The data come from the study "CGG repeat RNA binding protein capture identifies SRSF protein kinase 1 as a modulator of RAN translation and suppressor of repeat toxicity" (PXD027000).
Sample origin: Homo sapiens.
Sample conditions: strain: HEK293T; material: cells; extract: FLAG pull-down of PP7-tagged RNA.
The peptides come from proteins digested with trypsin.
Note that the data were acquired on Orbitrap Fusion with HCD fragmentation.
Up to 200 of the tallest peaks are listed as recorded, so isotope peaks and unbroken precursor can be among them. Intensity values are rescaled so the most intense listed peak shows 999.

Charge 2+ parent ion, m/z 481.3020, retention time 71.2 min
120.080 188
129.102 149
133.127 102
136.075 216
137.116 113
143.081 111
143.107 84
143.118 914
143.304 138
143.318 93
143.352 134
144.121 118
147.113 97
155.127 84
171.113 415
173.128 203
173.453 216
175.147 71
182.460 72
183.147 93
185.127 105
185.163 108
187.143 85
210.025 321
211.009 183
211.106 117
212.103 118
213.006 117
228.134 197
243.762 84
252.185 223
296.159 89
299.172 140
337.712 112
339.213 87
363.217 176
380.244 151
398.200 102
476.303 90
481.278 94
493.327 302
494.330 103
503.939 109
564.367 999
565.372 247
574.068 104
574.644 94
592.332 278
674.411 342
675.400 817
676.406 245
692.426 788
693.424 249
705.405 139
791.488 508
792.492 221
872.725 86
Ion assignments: 133.127 is y(1)-H2O, 143.118 is a(2), 171.113 is b(2), 185.127 is internal AL, 228.134 is internal VQ, 252.185 is y(2), 299.172 is internal VQA, 337.712 is y(6)-H2O++, 363.217 is y(3)-NH3, 380.244 is y(3), 476.303 is y(4)-NH3, 493.327 is y(4), 494.330 is y(4) M+1, 564.367 is y(5), 565.372 is y(5) M+1, 674.411 is y(6)-H2O, 675.400 is y(6)-NH3, 676.406 is y(6)-NH3 M+1, 692.426 is y(6), 693.424 is y(6) M+1, 791.488 is y(7), 792.492 is y(7) M+1
Top hit: GLVQALQTK[+4.0251] (0.99)
Modifications: a SILAC label on K9
Formula: C42H72[2H]4N12O13
Bond coverage: 6 of 8
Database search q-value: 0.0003
Source protein: Fatty acid synthase (FASN, P49327)
Organism: Homo sapiens
Precursor neutral mass: 960.589 Da
Order not shown by the fragments: G1-L2, T8-K9